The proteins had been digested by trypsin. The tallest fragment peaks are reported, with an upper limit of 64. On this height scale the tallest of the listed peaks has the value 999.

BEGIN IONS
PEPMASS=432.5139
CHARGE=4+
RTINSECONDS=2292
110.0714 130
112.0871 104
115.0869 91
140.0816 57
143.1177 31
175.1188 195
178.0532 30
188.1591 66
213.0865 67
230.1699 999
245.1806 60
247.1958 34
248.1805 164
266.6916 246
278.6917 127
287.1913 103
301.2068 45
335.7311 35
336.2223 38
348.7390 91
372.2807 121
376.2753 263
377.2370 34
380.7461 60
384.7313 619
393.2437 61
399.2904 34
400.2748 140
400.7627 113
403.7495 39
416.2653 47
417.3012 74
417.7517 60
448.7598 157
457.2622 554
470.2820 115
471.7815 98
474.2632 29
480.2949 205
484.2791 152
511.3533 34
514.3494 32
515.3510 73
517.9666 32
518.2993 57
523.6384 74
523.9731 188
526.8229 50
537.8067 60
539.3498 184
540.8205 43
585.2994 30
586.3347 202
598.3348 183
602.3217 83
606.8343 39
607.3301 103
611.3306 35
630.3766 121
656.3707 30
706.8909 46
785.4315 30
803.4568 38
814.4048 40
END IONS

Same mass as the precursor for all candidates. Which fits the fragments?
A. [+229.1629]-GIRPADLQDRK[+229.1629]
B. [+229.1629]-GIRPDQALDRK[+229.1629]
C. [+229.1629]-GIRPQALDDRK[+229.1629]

B, namely [+229.1629]-GIRPDQALDRK[+229.1629].

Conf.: confident, 99%
Ion assignments: whole tag 230.1699 | b5++ 384.7313 | y1 376.2753 | y2++ 266.6916 | y6++ 480.2949 | y8++ 586.3347 | b3-NH3 539.3498 | b9++ 598.3348 | b6++ 448.7598 | b7++ 484.2791 | b2 400.2748 | b3++ 278.6917 | y3-NH3 630.3766 | a2 372.2807 | imm R-NH3 112.0871 | b1 287.1913 | y6-NH3++ 471.7815 | y2-NH3 515.3510 | PD internal 213.0865 | y7++ 537.8067 | y4++ 380.7461 | y5++ 416.2653 | b8++ 540.8205